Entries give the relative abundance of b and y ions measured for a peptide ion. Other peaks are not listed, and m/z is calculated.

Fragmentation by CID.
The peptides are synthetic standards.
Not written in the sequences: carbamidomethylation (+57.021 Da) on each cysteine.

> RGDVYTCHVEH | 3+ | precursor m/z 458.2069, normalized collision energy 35
156.077 32 y1
261.127 16 y4²⁺
285.119 9 y2
296.148 1 b5²⁺
329.157 45 b3
341.142 18 y5²⁺
346.672 18 b6²⁺
384.188 25 y3
391.666 31 y6²⁺
426.687 3 b7²⁺
428.225 68 b4
473.198 6 y7²⁺
495.217 35 b8²⁺
521.247 38 y4
522.732 36 y8²⁺
544.751 19 b9²⁺
591.289 49 b5
609.272 100 b10²⁺
681.277 25 y5
692.336 16 b6
782.325 18 y6
852.367 14 b7
989.426 1 b8

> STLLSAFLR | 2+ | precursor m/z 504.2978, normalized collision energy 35
175.119 7 y1
189.087 10 b2
288.203 10 y2
302.171 20 b3
410.258 21 y7²⁺
415.255 41 b4
435.271 27 y3
460.782 1 y8²⁺
573.324 10 b6
593.341 100 y5
706.425 58 y6
720.393 6 b7
819.509 44 y7
833.477 7 b8

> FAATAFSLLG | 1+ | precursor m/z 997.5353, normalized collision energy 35
462.235 2 b5
536.308 2 y5
607.345 1 y6
609.303 5 b6
696.335 3 b7
708.393 3 y7
779.430 2 y8
809.419 43 b8
922.503 100 b9

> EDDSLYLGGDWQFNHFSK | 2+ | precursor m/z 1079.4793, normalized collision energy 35
360.104 2 b3
381.213 6 y3
447.136 1 b4
518.272 7 y4
560.220 3 b5
632.315 8 y5
633.289 4 y10²⁺
661.799 3 y11²⁺
718.341 8 y12²⁺
723.283 10 b6
779.383 19 y6
799.873 29 y13²⁺
836.367 13 b7
856.415 6 y14²⁺
889.376 3 b15²⁺
893.389 8 b8
899.931 52 y15²⁺
907.442 13 y7
950.410 5 b9
957.444 37 y16²⁺
1006.427 6 b17²⁺
1014.958 6 y17²⁺
1065.437 10 b10
1093.521 46 y8
1208.548 15 y9
1251.516 5 b11
1265.570 28 y10
1322.591 100 y11
1379.575 4 b12
1435.675 57 y12
1526.643 3 b13
1598.739 33 y13
1640.686 2 b14
1777.745 7 b15
1924.814 5 b16

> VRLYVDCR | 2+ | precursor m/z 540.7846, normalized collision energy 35
256.177 1 b2
335.150 91 y2
450.177 1 y3
532.324 3 b4
631.393 2 b5
712.308 2 y5
746.420 100 b6
825.392 4 y6

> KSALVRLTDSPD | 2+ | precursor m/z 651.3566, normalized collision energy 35
216.134 4 b2
231.098 48 y2
287.171 13 b3
318.130 39 y3
328.216 2 b6²⁺
384.758 2 b7²⁺
400.255 9 b4
402.198 3 y7²⁺
433.157 8 y4
435.282 4 b8²⁺
451.733 3 y8²⁺
492.795 40 b9²⁺
499.324 16 b5
508.275 5 y9²⁺
534.204 18 y5
536.311 27 b10²⁺
543.793 8 y10²⁺
584.838 28 b11²⁺
587.309 27 y11²⁺
655.425 3 b6
768.509 17 b7
803.389 44 y7
869.557 23 b8
902.458 56 y8
984.584 91 b9
1015.542 23 y9
1071.616 64 b10
1086.579 44 y10
1173.611 100 y11

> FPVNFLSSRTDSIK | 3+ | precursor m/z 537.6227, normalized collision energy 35
245.128 6 b2
344.197 2 b3
347.229 8 y3
447.238 5 y8²⁺
462.256 21 y4
503.780 8 y9²⁺
524.782 3 b9²⁺
563.304 2 y5
577.314 11 y10²⁺
632.820 14 b11²⁺
634.336 30 y11²⁺
676.336 5 b12²⁺
683.870 100 y12²⁺
718.392 3 b6
719.405 3 y6
732.878 68 b13²⁺

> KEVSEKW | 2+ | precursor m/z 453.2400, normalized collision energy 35
205.097 6 y1
258.145 1 b2
324.671 3 y5²⁺
333.192 3 y2
357.213 3 b3
389.193 5 y6²⁺
444.245 100 b4
462.235 1 y3
549.267 7 y4
648.335 9 y5
701.383 5 b6

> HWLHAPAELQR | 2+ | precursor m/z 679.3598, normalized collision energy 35
303.178 1 y2
324.146 57 b2
407.211 2 b7²⁺
416.262 10 y3
437.230 19 b3
461.249 16 y8²⁺
517.791 3 y9²⁺
528.275 1 b9²⁺
545.304 2 y4
574.288 15 b4
592.304 1 b10²⁺
610.830 49 y10²⁺
616.341 2 y5
645.326 36 b5
713.394 93 y6
784.431 60 y7
921.490 100 y8
942.458 7 b8
1034.574 100 y9
1055.542 1 b9
1183.601 3 b10
1220.653 4 y10

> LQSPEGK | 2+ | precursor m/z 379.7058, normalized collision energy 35
204.134 11 y2
242.150 54 b2
323.164 2 y6²⁺
329.182 7 b3
333.177 1 y3
430.230 9 y4
517.262 100 y5
555.277 9 b5
645.320 4 y6

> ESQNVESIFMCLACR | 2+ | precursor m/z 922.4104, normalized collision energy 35
335.150 7 y2
406.187 18 y3
459.183 2 b4
519.271 12 y4
558.252 11 b5
679.301 37 y5
687.294 4 b6
750.344 1 y12²⁺
774.326 3 b7
810.342 37 y6
814.373 6 y13²⁺
857.889 2 y14²⁺
887.411 15 b8
957.410 100 y7
1034.479 8 b9
1070.494 16 y8
1157.526 38 y9
1165.519 7 b10
1286.569 61 y10
1325.550 3 b11
1385.637 6 y11
1438.634 5 b12
1499.680 4 y12
1509.671 6 b13
1669.702 2 b14

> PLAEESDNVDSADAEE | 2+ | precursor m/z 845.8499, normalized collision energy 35
277.103 3 y2
282.181 2 b3
348.140 4 y3
411.224 5 b4
463.167 14 y4
534.204 6 y5
540.266 9 b5
621.236 12 y6
627.298 5 b6
736.263 66 y7
742.325 9 b7
835.332 3 y8
856.368 6 b8
949.375 6 y9
955.437 100 b9
1064.401 3 y10
1070.464 30 b10
1151.433 6 y11
1157.496 12 b11
1228.533 38 b12
1280.476 2 y12
1343.560 19 b13
1409.519 3 y13
1414.597 24 b14
1543.639 5 b15